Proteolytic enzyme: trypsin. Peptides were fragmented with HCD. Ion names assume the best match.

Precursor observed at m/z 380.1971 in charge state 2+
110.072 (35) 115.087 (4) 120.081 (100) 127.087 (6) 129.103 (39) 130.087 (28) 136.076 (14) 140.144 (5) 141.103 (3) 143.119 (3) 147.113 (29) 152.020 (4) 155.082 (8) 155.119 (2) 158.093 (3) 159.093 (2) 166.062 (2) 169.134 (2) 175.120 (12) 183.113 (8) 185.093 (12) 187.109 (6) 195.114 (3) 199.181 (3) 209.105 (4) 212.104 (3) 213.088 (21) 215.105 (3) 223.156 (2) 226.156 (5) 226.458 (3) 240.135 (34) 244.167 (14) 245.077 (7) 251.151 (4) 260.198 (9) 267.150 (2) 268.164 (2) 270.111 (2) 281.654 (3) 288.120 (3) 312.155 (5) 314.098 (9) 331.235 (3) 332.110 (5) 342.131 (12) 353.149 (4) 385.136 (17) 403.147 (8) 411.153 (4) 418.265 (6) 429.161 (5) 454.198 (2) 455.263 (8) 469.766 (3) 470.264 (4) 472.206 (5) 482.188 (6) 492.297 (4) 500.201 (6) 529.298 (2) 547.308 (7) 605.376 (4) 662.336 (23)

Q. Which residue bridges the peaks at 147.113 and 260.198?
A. Gap 113.085: leucine or isoleucine (L/I), residue mass 113.084.

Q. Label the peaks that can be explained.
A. 147.11 (y(1) +K); 260.20 (y(2) +I); 331.24 (y(3) +A); 418.27 (y(4) +S); 547.31 (y(5) +E); 662.34 (y(6) +D); 213.09 (b(2) +PD); 342.13 (b(3) +E); 429.16 (b(4) +S); 500.20 (b(5) +A); 129.10 (y(1)-H2O); 130.09 (y(1)-NH3); 529.30 (y(5)-H2O); 411.15 (b(4)-H2O); 482.19 (b(5)-H2O); 185.09 (a(2)); 472.21 (a(5)); 270.11 (ESA-H2O internal); 288.12 (ESA internal); 314.10 (DES-H2O internal); 332.11 (DES internal); 403.15 (DESA internal)

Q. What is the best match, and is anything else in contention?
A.
- PDESAIK - secure

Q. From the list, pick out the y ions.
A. y1, y2, y3, y4, y5 and y6.